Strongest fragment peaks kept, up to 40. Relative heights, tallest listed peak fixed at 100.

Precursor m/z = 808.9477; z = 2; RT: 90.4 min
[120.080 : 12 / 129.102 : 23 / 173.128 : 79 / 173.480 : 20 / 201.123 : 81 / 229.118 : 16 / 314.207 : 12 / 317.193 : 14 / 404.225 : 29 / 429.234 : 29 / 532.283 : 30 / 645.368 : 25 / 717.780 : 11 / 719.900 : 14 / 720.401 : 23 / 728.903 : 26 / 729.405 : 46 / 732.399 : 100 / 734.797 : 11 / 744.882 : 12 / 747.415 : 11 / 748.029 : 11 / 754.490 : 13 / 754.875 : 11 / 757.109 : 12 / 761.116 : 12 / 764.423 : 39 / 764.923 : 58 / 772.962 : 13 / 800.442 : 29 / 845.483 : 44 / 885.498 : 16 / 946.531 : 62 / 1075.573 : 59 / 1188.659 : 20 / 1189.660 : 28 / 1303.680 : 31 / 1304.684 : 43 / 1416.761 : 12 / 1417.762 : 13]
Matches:
1. SLLDLETLSLQSRAA: 99%
Elemental formula: C69H121N19O25
Calculated monoisotopic mass: 1615.8781 Da
Matched intensity: 82%
Protein match: Proline and serine-rich protein 3 (PROSER3, Q2NL68)
Stretches of unproven order: S1-L2
Assigned peaks:
173.128 → a2+
201.123 → b2+
229.118 → LD internal
314.207 → b3+
317.193 → y3+
404.225 → y4+
429.234 → b4+
532.283 → y5+
645.368 → y6+
719.900 → b13-H2O++
720.401 → b13-H2O++ isotope
728.903 → b13++
729.405 → b13++ isotope
732.399 → y7+
764.423 → b14++
764.923 → b14++ isotope
845.483 → y8+
885.498 → b8+
946.531 → y9+
1075.573 → y10+
1188.659 → y11+
1189.660 → y11+ isotope
1303.680 → y12+
1304.684 → y12+ isotope
1416.761 → y13+
1417.762 → y13+ isotope

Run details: Taxonomy: Homo sapiens. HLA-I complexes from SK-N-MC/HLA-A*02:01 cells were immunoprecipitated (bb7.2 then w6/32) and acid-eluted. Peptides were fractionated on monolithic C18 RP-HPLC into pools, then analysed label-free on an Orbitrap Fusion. Protease: none. The measurements used Orbitrap Fusion as the mass spectrometer and HCD for fragmentation.